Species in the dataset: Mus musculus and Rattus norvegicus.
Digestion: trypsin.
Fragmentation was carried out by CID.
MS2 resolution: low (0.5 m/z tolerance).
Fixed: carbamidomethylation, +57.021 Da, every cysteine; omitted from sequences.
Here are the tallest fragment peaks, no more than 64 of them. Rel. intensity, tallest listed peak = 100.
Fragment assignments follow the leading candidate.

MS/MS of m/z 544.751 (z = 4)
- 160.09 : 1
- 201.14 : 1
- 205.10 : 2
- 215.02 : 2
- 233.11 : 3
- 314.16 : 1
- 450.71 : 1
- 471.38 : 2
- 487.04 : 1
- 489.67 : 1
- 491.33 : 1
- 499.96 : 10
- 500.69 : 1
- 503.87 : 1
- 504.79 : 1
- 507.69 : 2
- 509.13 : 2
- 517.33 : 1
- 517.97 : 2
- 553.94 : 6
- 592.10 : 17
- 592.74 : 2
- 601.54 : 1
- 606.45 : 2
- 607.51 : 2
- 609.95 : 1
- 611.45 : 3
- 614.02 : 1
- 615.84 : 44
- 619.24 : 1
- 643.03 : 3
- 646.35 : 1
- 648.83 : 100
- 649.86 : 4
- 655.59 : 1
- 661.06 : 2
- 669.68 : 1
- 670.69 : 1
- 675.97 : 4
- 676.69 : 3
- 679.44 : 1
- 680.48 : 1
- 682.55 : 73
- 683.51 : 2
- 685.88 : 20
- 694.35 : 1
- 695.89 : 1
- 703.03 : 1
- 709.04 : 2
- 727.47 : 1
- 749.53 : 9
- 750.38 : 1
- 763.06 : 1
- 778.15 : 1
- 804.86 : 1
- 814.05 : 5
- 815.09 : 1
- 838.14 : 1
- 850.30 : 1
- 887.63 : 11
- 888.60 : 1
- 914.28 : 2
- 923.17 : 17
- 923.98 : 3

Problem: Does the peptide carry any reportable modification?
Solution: None.

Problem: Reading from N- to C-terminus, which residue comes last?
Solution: It is lysine (K).

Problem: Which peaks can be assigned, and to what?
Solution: 606.45 is y6, 553.94 is y10++, 611.45 is y11++ +D, 675.97 is y12++ +E, 749.53 is y13++ +F, 499.96 is y13+++, 814.05 is y14++ +E, 887.63 is y15++ +F, 592.10 is y15+++, 923.17 is y16++ +A, 615.84 is y16+++, 648.83 is y17+++ +V, 682.55 is y18+++ +T, 233.11 is b2 +MT

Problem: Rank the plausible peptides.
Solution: {"MTVAFEFEDKKEDDESAGK": "near certain"}